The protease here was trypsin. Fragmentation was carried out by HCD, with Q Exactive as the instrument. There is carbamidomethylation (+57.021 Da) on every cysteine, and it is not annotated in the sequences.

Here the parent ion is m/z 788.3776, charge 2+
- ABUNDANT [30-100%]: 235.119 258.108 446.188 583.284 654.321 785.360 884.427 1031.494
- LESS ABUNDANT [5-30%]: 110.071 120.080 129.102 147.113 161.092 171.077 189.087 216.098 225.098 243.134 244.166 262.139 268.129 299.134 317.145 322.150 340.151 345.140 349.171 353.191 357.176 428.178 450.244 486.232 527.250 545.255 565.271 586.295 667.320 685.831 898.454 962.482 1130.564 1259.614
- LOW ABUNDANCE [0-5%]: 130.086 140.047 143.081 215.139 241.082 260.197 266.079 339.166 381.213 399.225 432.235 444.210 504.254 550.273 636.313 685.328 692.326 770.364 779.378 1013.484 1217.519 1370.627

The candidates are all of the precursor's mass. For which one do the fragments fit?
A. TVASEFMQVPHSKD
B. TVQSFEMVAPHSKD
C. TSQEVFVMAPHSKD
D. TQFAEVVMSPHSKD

C fits best. Matching b and y ions: 4 for A, 8 for B, 15 for C and 4 for D.

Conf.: 0.99
What each peak is:
ion	m/z
y(5)	583.28
y(9)	1031.49
b(4)	446.19
y(7)	785.36
y(6)	654.32
internal PH	235.12
y(8)	884.43
internal QE	258.11
y(10)	1130.56
y(11)	1259.61
internal QEV	357.18
y(4)	486.23
internal PHSK	450.24
b(3)-H2O	299.13
y(2)	262.14
y(3)	349.17
y(5)-H2O	565.27
imm. F	120.08
internal SQE	345.14
b(3)	317.15
b(4)-H2O	428.18
b(5)	545.26
internal HS	225.10
y(12)-NH3++	685.83
b(5)-H2O	527.25
b(2)-H2O	171.08
internal SQ	216.10
internal HSK	353.19
internal PHS	322.15
imm. H	110.07
b(2)	189.09
a(2)	161.09
precursor-H2O++	779.38
y(6)-H2O	636.31
internal SQEV	444.21
y(9)-H2O	1013.48
y(12)-H2O++	685.33
b(6)	692.33
internal QEV-H2O	339.17
y(12)-NH3	1370.63